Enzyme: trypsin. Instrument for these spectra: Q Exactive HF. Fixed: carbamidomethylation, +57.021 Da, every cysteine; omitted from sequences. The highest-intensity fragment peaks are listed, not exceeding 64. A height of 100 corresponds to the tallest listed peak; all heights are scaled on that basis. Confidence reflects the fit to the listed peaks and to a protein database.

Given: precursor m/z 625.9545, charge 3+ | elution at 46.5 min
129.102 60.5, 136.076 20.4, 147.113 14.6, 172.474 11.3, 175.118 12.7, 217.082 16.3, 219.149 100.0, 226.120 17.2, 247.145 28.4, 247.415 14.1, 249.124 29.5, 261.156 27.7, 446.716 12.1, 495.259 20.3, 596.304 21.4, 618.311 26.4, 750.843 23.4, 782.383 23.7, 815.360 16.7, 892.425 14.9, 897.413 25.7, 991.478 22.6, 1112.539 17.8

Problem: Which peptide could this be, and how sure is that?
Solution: VFESEGDSKN(deam)WTSFNK
Certainty: 98%
Not ruled out: none close

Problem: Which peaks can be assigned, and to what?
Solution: 219.149 [a2], 129.102 [y1-H2O], 247.145 [b2], 261.156 [y2], 897.413 [y7], 782.383 [y6], 750.843 [y13(2+)], 596.304 [y5], 495.259 [y4], 1112.539 [y9], 815.360 [y14(2+)], 217.082 [internal ES], 147.113 [y1]

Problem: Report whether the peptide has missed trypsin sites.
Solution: Uncut after K9; total 1.

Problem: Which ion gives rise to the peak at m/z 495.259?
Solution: The ion at m/z 495.259 is y4, corresponding to the last 4 residues (SFNK), charge 1+.